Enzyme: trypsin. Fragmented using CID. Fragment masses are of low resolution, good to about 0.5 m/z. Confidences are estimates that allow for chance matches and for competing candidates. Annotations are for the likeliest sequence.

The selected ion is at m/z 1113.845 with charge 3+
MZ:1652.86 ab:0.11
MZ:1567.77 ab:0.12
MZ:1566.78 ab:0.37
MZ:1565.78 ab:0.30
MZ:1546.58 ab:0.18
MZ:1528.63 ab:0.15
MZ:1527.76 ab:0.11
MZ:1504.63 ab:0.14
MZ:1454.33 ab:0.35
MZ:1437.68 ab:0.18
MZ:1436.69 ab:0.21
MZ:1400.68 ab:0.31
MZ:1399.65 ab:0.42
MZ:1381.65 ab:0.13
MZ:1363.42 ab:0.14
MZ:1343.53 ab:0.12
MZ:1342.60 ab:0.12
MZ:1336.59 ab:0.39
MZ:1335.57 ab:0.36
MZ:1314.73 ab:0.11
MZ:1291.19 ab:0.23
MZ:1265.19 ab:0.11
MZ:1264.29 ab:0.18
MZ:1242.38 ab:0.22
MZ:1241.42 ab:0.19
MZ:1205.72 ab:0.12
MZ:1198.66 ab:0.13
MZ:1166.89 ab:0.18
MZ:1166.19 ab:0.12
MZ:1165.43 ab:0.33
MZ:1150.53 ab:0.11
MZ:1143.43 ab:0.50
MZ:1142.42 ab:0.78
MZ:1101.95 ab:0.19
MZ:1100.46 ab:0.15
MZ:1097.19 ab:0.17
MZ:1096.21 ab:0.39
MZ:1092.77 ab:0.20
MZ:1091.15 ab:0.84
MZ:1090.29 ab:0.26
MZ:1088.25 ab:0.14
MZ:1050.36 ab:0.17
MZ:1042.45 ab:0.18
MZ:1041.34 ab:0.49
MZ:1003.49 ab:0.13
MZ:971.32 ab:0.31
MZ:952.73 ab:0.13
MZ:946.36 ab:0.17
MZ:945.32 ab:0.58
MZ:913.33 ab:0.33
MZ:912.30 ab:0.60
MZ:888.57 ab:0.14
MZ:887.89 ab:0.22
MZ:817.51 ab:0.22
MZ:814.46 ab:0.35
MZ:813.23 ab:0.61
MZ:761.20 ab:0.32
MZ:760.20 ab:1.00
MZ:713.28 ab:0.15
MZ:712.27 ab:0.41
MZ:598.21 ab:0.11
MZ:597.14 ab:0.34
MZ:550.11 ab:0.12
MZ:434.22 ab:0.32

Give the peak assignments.
434.22 is y4, 597.14 is y5, 712.27 is y6, 813.23 is y7, 912.30 is y8, 1041.34 is y9, 1142.42 is y10, 1241.42 is y11, 1342.60 is y12, 1399.65 is y13, 1527.76 is y15, 887.89 is y17++, 952.73 is y18++, 1088.25 is y21++, 550.11 is b2, 760.20 is b4, 945.32 is b6, 1165.43 is b8, 1335.57 is b10, 1436.69 is b11, 971.32 is b16++, 1264.29 is b22++, 1314.73 is b23++, 1504.63 is b26++, 1381.65 is y13-H2O, 1050.36 is b18++ or y20-H2O++, 598.21 is y5 isotope, 713.28 is y6 isotope, 761.20 is b4 isotope, 913.33 is y8 isotope, 946.36 is b6 isotope, 1042.45 is y9 isotope, 1143.43 is y10 isotope, 1343.53 is y12 isotope, 1400.68 is y13 isotope, 1437.68 is b11 isotope

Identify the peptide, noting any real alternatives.
[TMT6plex]-C[Carbamidomethyl]C[Carbamidomethyl]PIGQGYGLTESC[Carbamidomethyl]GAGTVTEVTDYTTGR (99%)